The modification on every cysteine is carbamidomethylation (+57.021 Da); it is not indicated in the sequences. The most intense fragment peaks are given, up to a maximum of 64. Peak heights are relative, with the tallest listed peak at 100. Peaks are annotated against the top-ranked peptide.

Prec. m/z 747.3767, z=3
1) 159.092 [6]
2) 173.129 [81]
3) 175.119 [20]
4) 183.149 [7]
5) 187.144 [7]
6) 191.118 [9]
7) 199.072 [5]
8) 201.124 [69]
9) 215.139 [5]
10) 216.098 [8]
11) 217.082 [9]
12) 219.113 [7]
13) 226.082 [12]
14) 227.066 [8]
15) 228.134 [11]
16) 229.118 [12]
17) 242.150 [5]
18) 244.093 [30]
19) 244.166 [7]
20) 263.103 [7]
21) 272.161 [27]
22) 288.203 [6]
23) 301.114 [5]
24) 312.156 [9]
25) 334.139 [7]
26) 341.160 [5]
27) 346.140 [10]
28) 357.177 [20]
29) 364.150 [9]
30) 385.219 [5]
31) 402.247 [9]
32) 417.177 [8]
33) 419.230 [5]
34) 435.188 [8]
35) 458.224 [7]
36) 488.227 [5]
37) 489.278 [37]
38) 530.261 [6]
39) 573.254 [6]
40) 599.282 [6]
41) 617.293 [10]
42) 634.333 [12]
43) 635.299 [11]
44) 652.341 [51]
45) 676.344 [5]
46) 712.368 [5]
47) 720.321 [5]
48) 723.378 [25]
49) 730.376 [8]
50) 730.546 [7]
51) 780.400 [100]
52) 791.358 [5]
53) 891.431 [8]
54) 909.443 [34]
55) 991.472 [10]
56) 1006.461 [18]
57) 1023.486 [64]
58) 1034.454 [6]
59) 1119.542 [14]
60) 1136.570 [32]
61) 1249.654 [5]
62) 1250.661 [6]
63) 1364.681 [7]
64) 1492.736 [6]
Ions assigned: 175.119 = y1 +R | 288.203 = y2 +L | 402.247 = y3 +N | 489.278 = y4 +S | 652.341 = y5 +Y | 723.378 = y6 +A | 780.400 = y7 +G | 909.443 = y8 +E | 1023.486 = y9 +N | 1136.570 = y10 +L | 1249.654 = y11 +I | 1364.681 = y12 +D | 1492.736 = y13 +Q | 201.124 = b2 +SL | 272.161 = b3 +A | 419.230 = b4 +F | 635.299 = b6 +DT | 991.472 = b9 +IQD | 385.219 = y3-NH3 | 634.333 = y5-H2O | 891.431 = y8-H2O | 1006.461 = y9-NH3 | 1119.542 = y10-NH3 | 617.293 = b6-H2O | 730.376 = b7-H2O | 173.129 = a2 | 244.166 = a3 | 187.144 = internal TI-CO | 191.118 = internal AF-CO | 199.072 = internal DT-H2O | 215.139 = internal TI | 216.098 = internal QD-CO | 217.082 = internal DT | 219.113 = internal AF | 228.134 = internal LN | 229.118 = internal DI | 242.150 = internal IQ | 244.093 = internal QD | 263.103 = internal FD | 301.114 = internal NEG | 334.139 = internal AFD | 346.140 = internal FDT-H2O | 357.177 = internal IQD | 364.150 = internal FDT | 435.188 = internal AFDT | 458.224 = internal DTIQ | 1250.661 = y11 M+1
Possible sequences:
- SLAFDTIQDILNEGAYSNLR [secure]
PTMs: none
Formula: C98H154N26O34
Calculated mass: 2239.1121 Da
Mass error: -1.7 ppm
Intensity explained: 89%
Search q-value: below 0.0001
Precursor neutral mass: 2239.108 Da
Order not fixed by the main ion series: S1-L2, D5-T6

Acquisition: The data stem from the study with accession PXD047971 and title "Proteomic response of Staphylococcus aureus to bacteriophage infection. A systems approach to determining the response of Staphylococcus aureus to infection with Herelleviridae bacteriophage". The sample comes from Staphylococcus aureus. The protein sample was treated with trypsin for digestion. Instrument used: Q Exactive HF.